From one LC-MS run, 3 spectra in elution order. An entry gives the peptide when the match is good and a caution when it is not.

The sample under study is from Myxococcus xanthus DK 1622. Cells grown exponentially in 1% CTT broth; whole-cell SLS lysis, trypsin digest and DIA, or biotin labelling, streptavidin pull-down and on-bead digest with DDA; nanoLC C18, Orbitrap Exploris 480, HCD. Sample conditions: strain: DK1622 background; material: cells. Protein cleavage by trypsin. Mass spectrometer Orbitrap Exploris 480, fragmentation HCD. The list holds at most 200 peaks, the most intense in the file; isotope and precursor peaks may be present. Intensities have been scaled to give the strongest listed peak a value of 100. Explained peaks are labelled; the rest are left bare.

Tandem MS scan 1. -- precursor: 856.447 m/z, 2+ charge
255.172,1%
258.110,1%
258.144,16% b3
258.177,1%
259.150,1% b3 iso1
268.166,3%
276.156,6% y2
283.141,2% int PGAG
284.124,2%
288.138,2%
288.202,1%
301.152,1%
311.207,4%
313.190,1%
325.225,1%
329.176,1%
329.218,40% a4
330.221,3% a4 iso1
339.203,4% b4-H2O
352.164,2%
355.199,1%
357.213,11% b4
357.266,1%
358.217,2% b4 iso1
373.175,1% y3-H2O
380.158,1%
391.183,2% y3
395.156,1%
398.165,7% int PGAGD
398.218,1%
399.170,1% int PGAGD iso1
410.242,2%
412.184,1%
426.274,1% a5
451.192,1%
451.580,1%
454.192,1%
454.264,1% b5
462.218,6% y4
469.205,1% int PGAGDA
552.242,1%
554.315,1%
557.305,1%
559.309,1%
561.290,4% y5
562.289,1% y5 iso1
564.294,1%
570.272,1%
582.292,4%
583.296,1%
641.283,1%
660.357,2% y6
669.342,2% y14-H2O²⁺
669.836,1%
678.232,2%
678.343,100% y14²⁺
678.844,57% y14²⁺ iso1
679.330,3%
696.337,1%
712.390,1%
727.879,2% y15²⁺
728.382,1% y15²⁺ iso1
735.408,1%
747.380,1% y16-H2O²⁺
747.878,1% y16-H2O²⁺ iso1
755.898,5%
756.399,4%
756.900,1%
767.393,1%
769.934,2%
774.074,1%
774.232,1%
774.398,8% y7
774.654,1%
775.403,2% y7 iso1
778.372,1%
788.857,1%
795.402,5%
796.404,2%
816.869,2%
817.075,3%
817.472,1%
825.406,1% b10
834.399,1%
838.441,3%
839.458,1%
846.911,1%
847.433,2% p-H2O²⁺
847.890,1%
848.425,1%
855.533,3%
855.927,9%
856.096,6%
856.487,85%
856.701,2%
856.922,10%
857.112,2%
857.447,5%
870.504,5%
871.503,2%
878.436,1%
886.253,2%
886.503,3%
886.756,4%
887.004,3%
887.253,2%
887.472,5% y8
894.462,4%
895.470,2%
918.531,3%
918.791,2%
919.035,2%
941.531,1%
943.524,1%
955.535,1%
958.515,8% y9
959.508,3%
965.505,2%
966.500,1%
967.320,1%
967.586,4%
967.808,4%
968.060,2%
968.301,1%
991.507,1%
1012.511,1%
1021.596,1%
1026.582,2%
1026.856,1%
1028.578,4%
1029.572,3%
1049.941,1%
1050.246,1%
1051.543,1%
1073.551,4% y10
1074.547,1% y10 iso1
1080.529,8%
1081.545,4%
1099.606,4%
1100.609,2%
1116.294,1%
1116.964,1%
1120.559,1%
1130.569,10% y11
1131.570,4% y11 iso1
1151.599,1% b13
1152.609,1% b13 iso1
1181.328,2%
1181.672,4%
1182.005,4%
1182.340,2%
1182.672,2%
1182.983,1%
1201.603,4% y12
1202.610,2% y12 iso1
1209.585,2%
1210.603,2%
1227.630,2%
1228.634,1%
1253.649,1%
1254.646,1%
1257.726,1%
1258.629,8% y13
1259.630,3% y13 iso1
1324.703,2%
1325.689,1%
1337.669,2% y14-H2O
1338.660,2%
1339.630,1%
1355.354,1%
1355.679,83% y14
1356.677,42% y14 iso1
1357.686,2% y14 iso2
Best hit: LSGVPGAGDAINVVADEK - very strong
Molecular formula: C73H122N20O27
Calculated mass: 1710.8788 Da
Neutral mass: 1710.879 Da
Peptide ends: one end was not made by the enzyme

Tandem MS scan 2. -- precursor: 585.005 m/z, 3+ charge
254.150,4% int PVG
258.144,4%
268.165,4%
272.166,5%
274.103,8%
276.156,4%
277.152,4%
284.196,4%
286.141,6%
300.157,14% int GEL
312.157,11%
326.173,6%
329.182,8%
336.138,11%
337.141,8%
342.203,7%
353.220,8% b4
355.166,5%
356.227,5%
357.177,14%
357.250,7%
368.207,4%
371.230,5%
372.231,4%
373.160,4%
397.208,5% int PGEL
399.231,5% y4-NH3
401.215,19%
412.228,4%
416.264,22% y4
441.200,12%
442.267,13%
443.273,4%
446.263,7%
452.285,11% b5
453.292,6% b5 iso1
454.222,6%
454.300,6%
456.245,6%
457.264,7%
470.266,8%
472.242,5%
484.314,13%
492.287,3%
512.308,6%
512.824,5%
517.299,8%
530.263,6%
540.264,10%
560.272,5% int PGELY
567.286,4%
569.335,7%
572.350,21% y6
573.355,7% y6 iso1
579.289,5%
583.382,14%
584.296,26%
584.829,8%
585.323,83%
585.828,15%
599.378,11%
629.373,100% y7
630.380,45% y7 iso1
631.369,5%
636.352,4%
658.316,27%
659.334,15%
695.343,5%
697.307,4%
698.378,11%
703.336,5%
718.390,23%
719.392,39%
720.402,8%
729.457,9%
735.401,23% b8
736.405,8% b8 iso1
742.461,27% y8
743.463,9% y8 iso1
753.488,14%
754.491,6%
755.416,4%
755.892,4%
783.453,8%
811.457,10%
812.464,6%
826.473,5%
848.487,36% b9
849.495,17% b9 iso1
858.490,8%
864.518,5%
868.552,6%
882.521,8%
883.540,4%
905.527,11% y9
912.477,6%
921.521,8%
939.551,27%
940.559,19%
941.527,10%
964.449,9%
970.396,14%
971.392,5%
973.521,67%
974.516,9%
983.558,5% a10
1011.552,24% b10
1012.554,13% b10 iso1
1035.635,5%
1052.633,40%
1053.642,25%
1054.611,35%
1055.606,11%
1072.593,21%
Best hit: VPVGVPGELYIGGVGLAR - strong
Molecular formula: C81H133N21O22
Calculated mass: 1751.9934 Da
Neutral mass: 1751.993 Da
Peptide ends: one end was not made by the enzyme

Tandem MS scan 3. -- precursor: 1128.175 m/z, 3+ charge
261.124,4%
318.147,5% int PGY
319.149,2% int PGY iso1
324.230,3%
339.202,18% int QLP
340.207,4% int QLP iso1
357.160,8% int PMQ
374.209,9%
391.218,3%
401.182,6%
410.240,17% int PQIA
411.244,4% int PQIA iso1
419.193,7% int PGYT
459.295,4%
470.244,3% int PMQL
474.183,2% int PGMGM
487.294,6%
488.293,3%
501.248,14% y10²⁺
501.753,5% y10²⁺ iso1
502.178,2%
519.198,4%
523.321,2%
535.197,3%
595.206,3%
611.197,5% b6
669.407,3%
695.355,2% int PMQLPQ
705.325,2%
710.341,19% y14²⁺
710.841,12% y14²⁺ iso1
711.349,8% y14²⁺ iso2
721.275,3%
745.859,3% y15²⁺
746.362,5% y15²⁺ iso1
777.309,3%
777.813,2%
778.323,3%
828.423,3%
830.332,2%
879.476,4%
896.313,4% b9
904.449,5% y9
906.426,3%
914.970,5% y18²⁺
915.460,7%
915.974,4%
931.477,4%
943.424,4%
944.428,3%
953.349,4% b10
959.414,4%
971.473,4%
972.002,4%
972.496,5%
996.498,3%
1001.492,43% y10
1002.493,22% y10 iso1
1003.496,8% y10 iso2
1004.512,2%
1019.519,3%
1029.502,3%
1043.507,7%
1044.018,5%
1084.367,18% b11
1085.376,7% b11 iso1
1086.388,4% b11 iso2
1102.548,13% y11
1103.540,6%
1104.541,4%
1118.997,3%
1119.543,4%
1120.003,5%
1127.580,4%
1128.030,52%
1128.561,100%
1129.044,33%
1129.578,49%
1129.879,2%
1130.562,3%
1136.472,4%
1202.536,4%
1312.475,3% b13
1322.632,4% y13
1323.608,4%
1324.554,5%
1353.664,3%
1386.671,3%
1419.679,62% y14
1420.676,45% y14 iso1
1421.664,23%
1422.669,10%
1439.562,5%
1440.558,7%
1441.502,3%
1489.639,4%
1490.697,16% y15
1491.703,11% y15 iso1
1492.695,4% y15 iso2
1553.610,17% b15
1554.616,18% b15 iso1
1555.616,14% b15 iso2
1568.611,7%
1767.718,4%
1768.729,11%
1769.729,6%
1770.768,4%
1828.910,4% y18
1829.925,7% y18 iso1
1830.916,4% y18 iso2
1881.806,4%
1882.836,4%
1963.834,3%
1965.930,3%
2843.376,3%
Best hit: M[Oxidation]MSGGMPGMGMPMQLPQIAPGYTPPMGQAAMAK with an M+1 precursor - weak or MMSGGM[Oxidation]PGMGMPMQLPQ[Deamidated]IAPGYTPPMGQAAMAK - very weak or MM[Oxidation]SGGMPGMGMPMQLPQ[Deamidated]IAPGYTPPMGQAAMAK - very weak or M[Oxidation]MSGGMPGMGMPMQLPQ[Deamidated]IAPGYTPPMGQAAMAK - very weak
Neutral mass: 3381.503 Da (M+1 peak)